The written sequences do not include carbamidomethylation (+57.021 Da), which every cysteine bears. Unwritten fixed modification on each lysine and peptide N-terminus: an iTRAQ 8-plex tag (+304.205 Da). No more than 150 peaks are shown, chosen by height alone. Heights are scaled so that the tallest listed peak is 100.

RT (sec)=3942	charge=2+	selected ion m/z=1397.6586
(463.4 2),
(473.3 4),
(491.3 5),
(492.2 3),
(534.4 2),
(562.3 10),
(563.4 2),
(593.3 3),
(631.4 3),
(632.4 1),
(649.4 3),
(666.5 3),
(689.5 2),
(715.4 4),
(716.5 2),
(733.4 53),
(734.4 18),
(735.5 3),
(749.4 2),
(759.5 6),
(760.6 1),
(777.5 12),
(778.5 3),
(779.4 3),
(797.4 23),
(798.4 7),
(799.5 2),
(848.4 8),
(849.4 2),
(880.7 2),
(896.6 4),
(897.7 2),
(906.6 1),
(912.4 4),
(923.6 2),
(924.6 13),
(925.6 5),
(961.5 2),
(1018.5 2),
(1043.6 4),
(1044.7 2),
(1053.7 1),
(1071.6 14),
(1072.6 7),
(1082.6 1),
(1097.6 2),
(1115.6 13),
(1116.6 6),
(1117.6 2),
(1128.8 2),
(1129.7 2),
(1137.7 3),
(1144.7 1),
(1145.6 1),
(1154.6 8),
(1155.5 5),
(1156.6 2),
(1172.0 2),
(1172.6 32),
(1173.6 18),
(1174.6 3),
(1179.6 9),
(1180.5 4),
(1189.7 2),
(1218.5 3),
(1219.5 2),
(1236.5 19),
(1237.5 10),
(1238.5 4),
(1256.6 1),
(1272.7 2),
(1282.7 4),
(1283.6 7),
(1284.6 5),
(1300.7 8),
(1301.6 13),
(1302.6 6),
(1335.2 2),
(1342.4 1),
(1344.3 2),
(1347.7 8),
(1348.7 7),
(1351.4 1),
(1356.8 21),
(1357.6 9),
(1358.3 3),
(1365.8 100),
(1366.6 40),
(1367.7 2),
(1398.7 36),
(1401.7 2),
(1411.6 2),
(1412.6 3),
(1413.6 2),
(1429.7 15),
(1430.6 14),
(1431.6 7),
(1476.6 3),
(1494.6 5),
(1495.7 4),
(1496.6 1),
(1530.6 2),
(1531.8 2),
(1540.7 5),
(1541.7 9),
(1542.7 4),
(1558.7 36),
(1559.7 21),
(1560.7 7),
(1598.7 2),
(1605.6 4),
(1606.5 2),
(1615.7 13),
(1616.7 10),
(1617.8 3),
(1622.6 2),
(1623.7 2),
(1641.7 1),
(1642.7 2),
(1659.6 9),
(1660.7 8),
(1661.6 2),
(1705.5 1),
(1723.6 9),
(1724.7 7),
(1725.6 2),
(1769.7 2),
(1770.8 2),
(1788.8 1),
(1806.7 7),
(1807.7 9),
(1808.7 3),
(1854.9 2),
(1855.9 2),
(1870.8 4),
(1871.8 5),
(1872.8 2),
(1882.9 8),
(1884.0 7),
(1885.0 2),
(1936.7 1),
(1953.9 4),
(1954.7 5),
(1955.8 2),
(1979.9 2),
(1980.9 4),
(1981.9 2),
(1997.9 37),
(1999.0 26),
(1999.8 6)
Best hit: SVASQFFTQEEGPGIDGM(ox)TTSER [almost certain, 99%]
PTMs: oxidation on M18
Molecular formula: C111[13C]7H184N31[15N]O44S
Monoisotopic mass: 2793.3070 Da
Mass error: -1.6 ppm
Bonds covered: 14 of 22
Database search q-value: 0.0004
Protein: Symplekin scaffold protein (Sympk, A0A0G2K1E5)
Residues: 131-153
Neutral mass: 2793.303 Da
Residues the ladder does not order: S1-V2, P13-I15, G17-M18, T19-R23
Peak identities:
  1365.8 y13
  1366.6 y13 13C
  1997.9 b16
  1558.7 b11
  1172.6 b8
  1999.0 b16 13C
  797.4 y7
  1559.7 b11 13C
  1236.5 y12
  1173.6 b8 13C
  1429.7 b10
  1430.6 b10 13C
  1071.6 b7
  1615.7 b12
  924.6 b6
  777.5 b5
  1237.5 y12 13C
  562.3 b3
  1616.7 b12 13C
  1179.6 y11
  1541.7 b11-NH3
  1723.6 y16
  1347.7 y13-H2O
  1300.7 b9
  1882.9 b15
  1154.6 b8-H2O
  1072.6 b7 13C
  1884.0 b15 13C
  1283.6 b9-NH3
  798.4 y7 13C
  1724.7 y16 13C
  759.5 b5-H2O
  1871.8 y17 13C
  1494.6 y14
  925.6 b6 13C
  491.3 b2
  1540.7 b11-H2O
  1284.6 b9-NH3 13C
  896.6 a6
  1870.8 y17
  912.4 y8
  1980.9 b16-NH3
  1495.7 y14 13C
  473.3 b2-H2O
  1605.6 y15-NH3
  1043.6 a7
  1282.7 b9-H2O
  1180.5 y11 13C
  1542.7 b11-NH3 13C
  649.4 b4
  1412.6 b10-NH3
  778.5 b5 13C
  593.3 y5
  1218.5 y12-H2O
  1476.6 y14-H2O
  631.4 b4-H2O
  1622.6 y15
  1623.7 y15 13C
  1979.9 b16-H2O
  1606.5 y15-NH3 13C
  1413.6 b10-NH3 13C
  1981.9 b16-NH3 13C
  563.4 b3 13C
  632.4 b4-H2O 13C

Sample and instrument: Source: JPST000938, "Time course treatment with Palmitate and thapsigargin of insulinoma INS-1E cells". The sample was sourced from Rattus rattus. Conditions of this sample: material: INS-1E insulinoma cells; strain: INS-1E. Peptides were produced with trypsin as the protease. Mass spectrometer: LTQ Orbitrap Velos. Fragmentation method: CID. The fragment scans are low resolution (about ±0.5 m/z).